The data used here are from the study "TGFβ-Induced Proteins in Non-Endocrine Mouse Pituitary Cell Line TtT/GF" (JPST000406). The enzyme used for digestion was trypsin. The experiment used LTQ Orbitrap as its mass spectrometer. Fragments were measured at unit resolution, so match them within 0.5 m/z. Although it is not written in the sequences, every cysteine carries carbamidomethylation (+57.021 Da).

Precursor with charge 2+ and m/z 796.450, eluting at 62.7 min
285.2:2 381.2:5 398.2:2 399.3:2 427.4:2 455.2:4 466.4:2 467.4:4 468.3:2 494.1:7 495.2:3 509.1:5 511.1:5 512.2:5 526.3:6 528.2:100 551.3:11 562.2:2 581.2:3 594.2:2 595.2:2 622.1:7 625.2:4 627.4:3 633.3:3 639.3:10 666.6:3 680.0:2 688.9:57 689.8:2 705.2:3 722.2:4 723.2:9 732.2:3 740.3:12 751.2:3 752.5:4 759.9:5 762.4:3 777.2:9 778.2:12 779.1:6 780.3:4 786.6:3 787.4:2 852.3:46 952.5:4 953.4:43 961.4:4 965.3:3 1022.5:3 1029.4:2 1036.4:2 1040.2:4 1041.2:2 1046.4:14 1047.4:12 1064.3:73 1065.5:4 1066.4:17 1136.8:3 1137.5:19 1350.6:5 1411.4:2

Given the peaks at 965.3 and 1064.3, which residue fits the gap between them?
The step is 99.0; valine (V) has residue mass 99.1 and matches it.

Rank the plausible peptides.
LQNVAITGPAVPYSR[Label:13C(6)], 99%

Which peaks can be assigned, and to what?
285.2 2 unassigned
381.2 5 unassigned
398.2 2 y7++
399.3 2 unassigned
427.4 2 unassigned
455.2 4 b4
466.4 2 unassigned
467.4 4 unassigned
468.3 2 unassigned
494.1 7 unassigned
495.2 3 unassigned
509.1 5 b5-NH3
511.1 5 y4-NH3
512.2 5 unassigned
526.3 6 b5
528.2 100 y4
551.3 11 unassigned
562.2 2 unassigned
581.2 3 unassigned
594.2 2 unassigned
595.2 2 unassigned
622.1 7 b6-NH3
625.2 4 unassigned
627.4 3 y5
633.3 3 unassigned
639.3 10 b6
666.6 3 unassigned
680.0 2 unassigned
688.9 57 unassigned
689.8 2 unassigned
705.2 3 unassigned
722.2 4 unassigned
723.2 9 b7-NH3
732.2 3 unassigned
740.3 12 b7
751.2 3 unassigned
752.5 4 unassigned
759.9 5 unassigned
762.4 3 unassigned
777.2 9 unassigned
778.2 12 y7-NH3
779.1 6 y7-NH3 isotope
780.3 4 unassigned
786.6 3 unassigned
787.4 2 unassigned
852.3 46 y8
952.5 4 unassigned
953.4 43 y9
961.4 4 unassigned
965.3 3 b10
1022.5 3 unassigned
1029.4 2 unassigned
1036.4 2 unassigned
1040.2 4 unassigned
1041.2 2 unassigned
1046.4 14 b11-H2O
1047.4 12 unassigned
1064.3 73 b11
1065.5 4 b11 isotope
1066.4 17 y10
1136.8 3 unassigned
1137.5 19 y11
1350.6 5 y13
1411.4 2 unassigned